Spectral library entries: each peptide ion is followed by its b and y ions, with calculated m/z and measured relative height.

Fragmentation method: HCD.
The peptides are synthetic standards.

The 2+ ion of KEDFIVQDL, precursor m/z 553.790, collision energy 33
```text
| 132.102 | 590 | y1
| 247.129 | 570 | y2
| 258.145 | 110 | b2
| 366.700 | 30 | b6 2+
| 373.172 | 170 | b3
| 375.187 | 130 | y3
| 474.256 | 50 | y4
| 520.240 | 250 | b4
| 633.324 | 1000 | b5
| 732.393 | 560 | b6
| 860.451 | 120 | b7
| 975.478 | 230 | b8
```

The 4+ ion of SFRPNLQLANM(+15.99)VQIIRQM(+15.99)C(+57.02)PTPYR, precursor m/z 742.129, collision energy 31
```text
| 175.119 | 333 | y1
| 235.108 | 111 | b2
| 358.198 | 222 | b6 2+
| 391.209 | 222 | b3
| 422.227 | 444 | b7 2+
| 435.235 | 111 | y3
| 478.769 | 306 | b8 2+
| 514.288 | 167 | b9 2+
| 536.283 | 83 | y4
| 571.309 | 83 | b10 2+
| 602.305 | 417 | b5
| 633.336 | 250 | y5
| 644.827 | 361 | b11 2+
| 669.326 | 389 | y10 2+
| 694.361 | 194 | b12 2+
| 715.389 | 528 | b6
| 725.868 | 389 | y11 2+
| 758.390 | 556 | b13 2+
| 789.898 | 917 | y12 2+
| 814.932 | 56 | b14 2+
| 839.432 | 667 | y13 2+
| 843.447 | 1000 | b7
| 871.475 | 83 | b15 2+
| 912.950 | 194 | y14 2+
| 956.531 | 333 | b8
| 969.971 | 250 | y15 2+
| 1005.490 | 222 | y16 2+
| 1027.568 | 306 | b9
| 1062.032 | 83 | y17 2+
| 1141.611 | 111 | b10
| 1288.647 | 56 | b11
```

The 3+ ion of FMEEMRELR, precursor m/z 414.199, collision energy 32
```text
| 175.119 | 240 | y1
| 279.116 | 20 | b2
| 287.177 | 20 | y4 2+
| 288.203 | 380 | y2
| 352.697 | 400 | y5 2+
| 417.219 | 180 | y6 2+
| 481.740 | 740 | y7 2+
| 547.260 | 1000 | y8 2+
```

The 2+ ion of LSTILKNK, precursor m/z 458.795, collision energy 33
```text
| 147.113 | 320 | y1
| 201.123 | 330 | b2
| 251.671 | 20 | y4 2+
| 261.156 | 550 | y2
| 302.171 | 240 | b3
| 308.213 | 80 | y5 2+
| 358.737 | 290 | y6 2+
| 389.251 | 500 | y3
| 402.253 | 390 | y7 2+
| 415.255 | 160 | b4
| 502.335 | 1000 | y4
| 528.339 | 20 | b5
| 615.419 | 450 | y5
| 716.466 | 860 | y6
| 803.499 | 1000 | y7
```

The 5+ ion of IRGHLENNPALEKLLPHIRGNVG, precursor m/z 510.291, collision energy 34
```text
| 175.108 | 20 | y2
| 232.640 | 40 | b4 2+
| 289.182 | 30 | b5 2+
| 353.703 | 80 | b6 2+
| 376.712 | 30 | y7 2+
| 410.725 | 190 | b7 2+
| 425.238 | 100 | y8 2+
| 464.273 | 220 | b4
| 467.746 | 1000 | b8 2+
| 481.780 | 20 | y9 2+
| 502.273 | 60 | y5
| 516.273 | 90 | b9 2+
| 538.654 | 20 | y15 3+
| 551.791 | 70 | b10 2+
| 577.357 | 50 | b5
| 602.370 | 40 | y11 2+
| 608.333 | 20 | b11 2+
| 615.357 | 110 | y6
| 666.891 | 40 | y12 2+
| 672.855 | 30 | b12 2+
| 706.399 | 40 | b6
| 723.433 | 50 | y13 2+
| 752.416 | 40 | y7
| 793.444 | 20 | b14 2+
| 820.442 | 30 | b7
| 849.469 | 320 | y8
| 934.485 | 50 | b8
| 962.553 | 60 | y9
| 1075.637 | 40 | y10
```